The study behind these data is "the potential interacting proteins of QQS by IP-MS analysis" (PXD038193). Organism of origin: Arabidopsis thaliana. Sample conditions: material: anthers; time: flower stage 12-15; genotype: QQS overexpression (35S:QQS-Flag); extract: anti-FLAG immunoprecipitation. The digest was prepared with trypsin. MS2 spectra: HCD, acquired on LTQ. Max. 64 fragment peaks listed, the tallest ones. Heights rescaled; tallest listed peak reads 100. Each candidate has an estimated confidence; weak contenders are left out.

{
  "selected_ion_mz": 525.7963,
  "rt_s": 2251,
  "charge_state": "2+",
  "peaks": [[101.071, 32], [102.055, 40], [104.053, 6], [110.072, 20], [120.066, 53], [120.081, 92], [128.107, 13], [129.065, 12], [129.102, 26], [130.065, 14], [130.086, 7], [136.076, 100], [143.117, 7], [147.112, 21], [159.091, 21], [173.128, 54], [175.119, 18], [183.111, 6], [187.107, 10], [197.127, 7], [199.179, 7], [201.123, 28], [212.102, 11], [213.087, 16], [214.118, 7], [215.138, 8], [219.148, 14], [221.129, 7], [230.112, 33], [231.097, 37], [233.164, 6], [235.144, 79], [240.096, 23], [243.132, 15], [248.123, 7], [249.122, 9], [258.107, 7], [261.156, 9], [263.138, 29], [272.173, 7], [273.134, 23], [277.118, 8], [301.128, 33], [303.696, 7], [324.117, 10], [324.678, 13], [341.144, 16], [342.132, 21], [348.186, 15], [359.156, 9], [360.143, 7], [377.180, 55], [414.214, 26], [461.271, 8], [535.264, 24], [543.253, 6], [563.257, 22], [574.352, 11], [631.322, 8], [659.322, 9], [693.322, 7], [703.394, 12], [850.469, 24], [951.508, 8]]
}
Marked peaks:
m/z 147.112: y1
m/z 261.156: y2
m/z 461.271: y4
m/z 574.352: y5
m/z 850.469: y7
m/z 951.508: y8
m/z 201.123: b2
m/z 348.186: b3
m/z 703.394: b6
m/z 129.102: y1-H2O
m/z 130.086: y1-NH3
m/z 183.111: b2-H2O
m/z 173.128: a2
m/z 102.055: imm. E
m/z 120.081: imm. F
Potential peptides:
1. VTFELLSNK (99%)
Molecular formula: C48H79N11O15; Backbone bonds with an ion: 8 of 8; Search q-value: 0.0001; Residues the ladder does not order: none